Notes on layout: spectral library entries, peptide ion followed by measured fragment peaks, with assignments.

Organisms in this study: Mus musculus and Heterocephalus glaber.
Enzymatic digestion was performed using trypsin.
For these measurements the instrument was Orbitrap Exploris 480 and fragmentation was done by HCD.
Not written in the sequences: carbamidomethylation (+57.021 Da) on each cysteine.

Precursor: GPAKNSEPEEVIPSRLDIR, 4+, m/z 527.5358
```text
m/z 127.09 intensidad 9 (a2)
m/z 129.10 intensidad 11
m/z 175.12 intensidad 12 (y1)
m/z 190.54 intensidad 6
m/z 199.11 intensidad 8 (internal EP-CO)
m/z 227.10 intensidad 13 (internal EP)
m/z 227.95 intensidad 87
m/z 228.14 intensidad 11
m/z 288.20 intensidad 100 (y2)
m/z 289.20 intensidad 10
m/z 328.67 intensidad 7
m/z 356.14 intensidad 9 (internal EPE)
m/z 356.20 intensidad 10
m/z 420.24 intensidad 9 (y7-NH3++)
m/z 428.76 intensidad 19 (y7++)
m/z 469.27 intensidad 13
m/z 469.60 intensidad 8
m/z 475.27 intensidad 16 (y12+++)
m/z 485.30 intensidad 11 (y8++)
m/z 530.25 intensidad 8
m/z 534.83 intensidad 15 (y9++)
m/z 555.29 intensidad 13 (b6)
m/z 569.30 intensidad 13 (internal PSRLD)
m/z 586.37 intensidad 13
m/z 590.87 intensidad 7
m/z 599.36 intensidad 31 (y10++)
m/z 663.87 intensidad 26 (y11++)
m/z 682.39 intensidad 8 (internal PSRLDI)
m/z 684.33 intensidad 21 (b7)
m/z 694.38 intensidad 7
m/z 699.45 intensidad 23
m/z 712.40 intensidad 25 (y12++)
m/z 827.51 intensidad 49
m/z 839.48 intensidad 13 (y7-NH3)
m/z 910.50 intensidad 22
m/z 1039.54 intensidad 13
m/z 1136.60 intensidad 28
```
Conf.: near certain

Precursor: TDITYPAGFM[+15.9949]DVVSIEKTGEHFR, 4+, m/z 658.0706
```text
m/z 120.08 intensidad 44 (Imm-F)
m/z 129.10 intensidad 18
m/z 136.08 intensidad 16 (Imm-Y)
m/z 141.10 intensidad 9 (internal PA-CO)
m/z 169.10 intensidad 10 (internal PA)
m/z 171.08 intensidad 11
m/z 175.12 intensidad 11 (y1)
m/z 189.09 intensidad 14 (a2)
m/z 197.13 intensidad 8 (internal IT-H2O)
m/z 215.14 intensidad 7 (internal IT)
m/z 217.08 intensidad 38 (b2)
m/z 226.12 intensidad 7 (internal PAG)
m/z 227.93 intensidad 29
m/z 227.96 intensidad 12
m/z 233.16 intensidad 8
m/z 237.12 intensidad 20
m/z 240.13 intensidad 9
m/z 263.07 intensidad 8 (internal M[+15.9949]D)
m/z 288.13 intensidad 37
m/z 306.14 intensidad 19
m/z 312.16 intensidad 11 (b3-H2O)
m/z 330.17 intensidad 13 (b3)
m/z 391.23 intensidad 10
m/z 413.20 intensidad 25 (b4-H2O)
m/z 419.23 intensidad 20
m/z 431.22 intensidad 12 (b4)
m/z 459.25 intensidad 13 (y3)
m/z 481.20 intensidad 7
m/z 493.25 intensidad 7 (y8-H2O++)
m/z 502.24 intensidad 7 (y8++)
m/z 558.80 intensidad 8 (y9++)
m/z 576.26 intensidad 14 (b5-H2O)
m/z 594.28 intensidad 9 (b5)
m/z 598.37 intensidad 100
m/z 602.31 intensidad 26 (y10++)
m/z 635.25 intensidad 16 (internal PAGFM[+15.9949]D)
m/z 645.31 intensidad 28 (y5)
m/z 651.84 intensidad 33 (y11++)
m/z 679.33 intensidad 34 (y18+++)
m/z 701.38 intensidad 12 (y12++)
m/z 734.32 intensidad 7
m/z 746.36 intensidad 40 (y6)
m/z 758.90 intensidad 21 (y13++)
m/z 784.43 intensidad 48
m/z 785.42 intensidad 11
m/z 800.42 intensidad 7
m/z 800.92 intensidad 8
m/z 832.41 intensidad 13 (y14++)
m/z 833.41 intensidad 13
m/z 874.45 intensidad 26 (y7)
m/z 897.52 intensidad 53
m/z 902.44 intensidad 11
m/z 902.96 intensidad 10
m/z 934.46 intensidad 16 (y16++)
m/z 938.48 intensidad 10
m/z 969.97 intensidad 13 (y17++)
m/z 970.48 intensidad 18 (y17++ iso1)
m/z 986.50 intensidad 12 (y18-CH4SO++)
m/z 1003.49 intensidad 32 (y8)
m/z 1004.51 intensidad 16
m/z 1018.51 intensidad 14 (y18++)
m/z 1116.57 intensidad 10 (y9)
m/z 1203.61 intensidad 28 (y10)
m/z 1302.68 intensidad 16 (y11)
```
Conf.: near certain

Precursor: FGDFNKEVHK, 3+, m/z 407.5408
```text
m/z 110.07 intensidad 10 (Imm-H)
m/z 112.92 intensidad 3
m/z 119.24 intensidad 3
m/z 120.08 intensidad 100 (Imm-F)
m/z 120.09 intensidad 5
m/z 129.10 intensidad 13 (y1-H2O)
m/z 130.09 intensidad 4 (y1-NH3)
m/z 136.08 intensidad 5
m/z 147.11 intensidad 8 (y1)
m/z 199.18 intensidad 4
m/z 227.93 intensidad 16
m/z 227.96 intensidad 18
m/z 237.13 intensidad 3 (internal VH)
m/z 284.17 intensidad 8 (y2)
m/z 319.82 intensidad 3
m/z 320.13 intensidad 3 (b3)
m/z 369.20 intensidad 5 (y6-NH3++)
m/z 370.28 intensidad 4
m/z 442.74 intensidad 4 (y7-NH3++)
m/z 451.25 intensidad 5 (y7++)
m/z 494.28 intensidad 6 (y4-H2O)
m/z 499.33 intensidad 3
m/z 502.27 intensidad 4
m/z 512.29 intensidad 5 (y4)
m/z 528.27 intensidad 5 (y9-H2O++)
m/z 537.27 intensidad 16 (y9++)
m/z 573.34 intensidad 4
m/z 589.29 intensidad 14
m/z 640.38 intensidad 4 (y5)
m/z 737.40 intensidad 3 (y6-NH3)
m/z 754.42 intensidad 6 (y6)
m/z 790.38 intensidad 6
m/z 867.48 intensidad 4
m/z 928.43 intensidad 3
```
Conf.: near certain

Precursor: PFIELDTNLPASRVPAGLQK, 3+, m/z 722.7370
```text
m/z 120.08 intensidad 18 (Imm-F)
m/z 129.10 intensidad 18 (y1-H2O)
m/z 136.08 intensidad 13
m/z 147.11 intensidad 12 (y1)
m/z 185.56 intensidad 10
m/z 195.88 intensidad 10
m/z 215.14 intensidad 13 (internal IE-CO)
m/z 217.13 intensidad 78 (a2)
m/z 227.93 intensidad 55
m/z 227.96 intensidad 41
m/z 233.16 intensidad 10
m/z 234.37 intensidad 10
m/z 243.13 intensidad 16 (internal IE)
m/z 245.13 intensidad 77 (b2)
m/z 275.17 intensidad 10 (y2)
m/z 300.16 intensidad 10
m/z 331.12 intensidad 9 (internal DTN)
m/z 350.23 intensidad 9
m/z 358.21 intensidad 23 (b3)
m/z 459.26 intensidad 9 (a4)
m/z 487.26 intensidad 18 (b4)
m/z 557.30 intensidad 10
m/z 562.33 intensidad 23 (y11++)
m/z 593.77 intensidad 9
m/z 613.37 intensidad 26 (y6)
m/z 686.34 intensidad 10
m/z 726.41 intensidad 19 (y14++)
m/z 726.92 intensidad 12
m/z 741.47 intensidad 27
m/z 783.94 intensidad 31 (y15++)
m/z 840.49 intensidad 30 (y16++)
m/z 840.98 intensidad 10
m/z 905.00 intensidad 27 (y17++)
m/z 905.49 intensidad 19
m/z 961.52 intensidad 42 (y18++)
m/z 962.04 intensidad 38
m/z 1035.08 intensidad 18 (y19++)
m/z 1053.95 intensidad 10
m/z 1123.66 intensidad 100 (y11)
m/z 1124.65 intensidad 52
m/z 1236.73 intensidad 11 (y12)
```
Conf.: near certain

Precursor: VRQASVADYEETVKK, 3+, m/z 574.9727
```text
m/z 129.10 intensidad 33 (y1-H2O)
m/z 136.08 intensidad 63 (Imm-Y)
m/z 157.31 intensidad 10
m/z 175.12 intensidad 17
m/z 227.92 intensidad 23
m/z 227.96 intensidad 65
m/z 251.10 intensidad 14
m/z 275.21 intensidad 23 (y2)
m/z 307.19 intensidad 10
m/z 317.19 intensidad 16
m/z 358.82 intensidad 9
m/z 374.28 intensidad 13 (y3)
m/z 448.74 intensidad 17 (y7++)
m/z 475.32 intensidad 20 (y4)
m/z 524.29 intensidad 29 (b5-H2O)
m/z 542.31 intensidad 95 (b5)
m/z 557.26 intensidad 41
m/z 604.37 intensidad 27 (y5)
m/z 613.37 intensidad 27
m/z 628.25 intensidad 10
m/z 641.37 intensidad 85 (b6)
m/z 712.41 intensidad 22 (b7)
m/z 715.40 intensidad 17 (y6-H2O)
m/z 733.41 intensidad 60 (y6)
m/z 734.41 intensidad 16
m/z 827.44 intensidad 100 (b8)
m/z 896.47 intensidad 28 (y7)
m/z 897.46 intensidad 14
m/z 990.50 intensidad 13 (b9)
m/z 995.47 intensidad 10
m/z 1011.50 intensidad 34 (y8)
m/z 1082.54 intensidad 24 (y9)
```
Conf.: near certain